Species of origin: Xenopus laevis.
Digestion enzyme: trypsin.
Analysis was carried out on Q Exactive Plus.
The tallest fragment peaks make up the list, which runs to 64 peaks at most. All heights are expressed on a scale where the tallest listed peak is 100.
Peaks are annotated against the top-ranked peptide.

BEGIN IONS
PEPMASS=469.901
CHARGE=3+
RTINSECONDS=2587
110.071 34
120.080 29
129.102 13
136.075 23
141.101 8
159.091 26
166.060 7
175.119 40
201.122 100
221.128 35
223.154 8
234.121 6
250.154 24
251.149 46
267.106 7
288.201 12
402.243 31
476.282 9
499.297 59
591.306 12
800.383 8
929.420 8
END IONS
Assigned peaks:
imm. H: 110.071
y1: 175.119
a2: 201.122
int. LH-CO: 223.154
y4++: 250.154
int. LH: 251.149
int. HE: 267.106
y2: 288.201
y3: 402.243
y4: 499.297
y7: 800.383
y8: 929.420
Assignment: DILHEADDPNLR
Reliability: 0.99
Other possibilities: none found
Mods: none; Share of listed intensity explained: 69%; Bond coverage: 6 of 11; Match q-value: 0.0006; From protein: Enoyl-CoA hydratase domain-containing protein 3, mitochondrial (echdc3, A9JS71); Organism: Xenopus laevis; Observed mass: 1406.681 Da